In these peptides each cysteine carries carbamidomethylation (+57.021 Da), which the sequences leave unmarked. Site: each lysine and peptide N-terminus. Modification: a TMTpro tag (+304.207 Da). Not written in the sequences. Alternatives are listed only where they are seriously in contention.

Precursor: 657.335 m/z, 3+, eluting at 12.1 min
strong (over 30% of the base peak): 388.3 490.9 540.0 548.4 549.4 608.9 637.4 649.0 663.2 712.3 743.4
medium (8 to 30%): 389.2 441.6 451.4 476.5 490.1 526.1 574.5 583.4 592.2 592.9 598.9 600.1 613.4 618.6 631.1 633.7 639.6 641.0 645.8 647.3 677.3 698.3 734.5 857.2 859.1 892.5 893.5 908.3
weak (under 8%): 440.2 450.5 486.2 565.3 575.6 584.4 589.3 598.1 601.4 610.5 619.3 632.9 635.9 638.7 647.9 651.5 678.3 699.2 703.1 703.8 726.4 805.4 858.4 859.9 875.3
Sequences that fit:
- T(+79.97)PDSGHVSQEPK	leaning, 80%
- TPDS(+79.97)GHVSQEPK	doubtful, 20%
From protein: Rap1 GTPase-activating protein 1 (Rap1gap, A2ALS5); Location: 522-533; Measured neutral mass: 1968.983 Da
Identified fragments (top candidate): 548.4 y2, 712.3 b10++, 663.2 b10-H3PO4++, 540.0 b7++, 549.4 y2 isotope, 698.3 b3, 892.5 y5, 893.5 y5 isotope, 451.4 y1, 647.3 b9++, 677.3 y3, 583.4 b2 or b8++, 486.2 b1, 699.2 b3 isotope, 678.3 y3 isotope, 805.4 y4

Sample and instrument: In terms of species, the sample is from Mus musculus. Sample conditions: strain: Collaborative Cross strains (mixed in multiplex); material: kidney; treatment: fasted 6 hours; extract: Fe-NTA phosphopeptide enrichment; multiplexed samples: male and female mice of 58 Collaborative Cross strains plus pooled reference. Protein digestion was performed with trypsin. The experiment used CID for fragmentation. Fragment tolerance: 0.5 m/z.